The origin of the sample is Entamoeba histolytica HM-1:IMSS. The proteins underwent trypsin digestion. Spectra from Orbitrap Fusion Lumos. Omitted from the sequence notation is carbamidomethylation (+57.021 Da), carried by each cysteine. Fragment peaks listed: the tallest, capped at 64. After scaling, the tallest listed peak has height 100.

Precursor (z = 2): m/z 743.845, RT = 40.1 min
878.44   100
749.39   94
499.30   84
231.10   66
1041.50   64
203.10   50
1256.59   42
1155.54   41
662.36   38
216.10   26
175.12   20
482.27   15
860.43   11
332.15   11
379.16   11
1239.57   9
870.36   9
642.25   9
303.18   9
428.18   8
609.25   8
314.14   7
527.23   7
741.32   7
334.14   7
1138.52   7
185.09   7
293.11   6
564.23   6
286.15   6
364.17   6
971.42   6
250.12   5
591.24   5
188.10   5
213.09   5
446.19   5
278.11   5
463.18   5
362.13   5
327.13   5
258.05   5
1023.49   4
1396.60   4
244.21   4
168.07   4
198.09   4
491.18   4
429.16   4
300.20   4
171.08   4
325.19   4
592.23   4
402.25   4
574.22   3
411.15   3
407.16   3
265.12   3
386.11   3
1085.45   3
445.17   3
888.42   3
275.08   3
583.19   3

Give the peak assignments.
878.44 y(7)
749.39 y(6)
499.30 y(4)
231.10 b(2)
1041.50 y(8)
203.10 a(2)
1256.59 y(10)
1155.54 y(9)
662.36 y(5)
216.10 internal TN
175.12 y(1)
482.27 y(4)-NH3
860.43 y(7)-H2O
332.15 b(3)
379.16 internal TNY
1239.57 y(10)-NH3
303.18 y(2)
428.18 b(4)-H2O
609.25 b(5)
314.14 b(3)-H2O
1138.52 y(9)-NH3
293.11 internal YE
286.15 y(2)-NH3
250.12 internal NY-CO
591.24 b(5)-H2O
188.10 internal TN-CO
213.09 b(2)-H2O
446.19 b(4)
278.11 internal NY
1023.49 y(8)-H2O
198.09 internal TN-H2O
429.16 b(4)-NH3
325.19 internal PVQ
592.23 b(5)-NH3
402.25 y(3)
407.16 internal NYE
265.12 internal YE-CO

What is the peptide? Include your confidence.
TETNYESYPVQR
Confidence: secure, 99%
Other possibilities: none

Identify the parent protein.
Antigen (EHI_004370, C4LYQ0), residues 286 to 297.

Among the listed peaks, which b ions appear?
b2, b3, b4 and b5.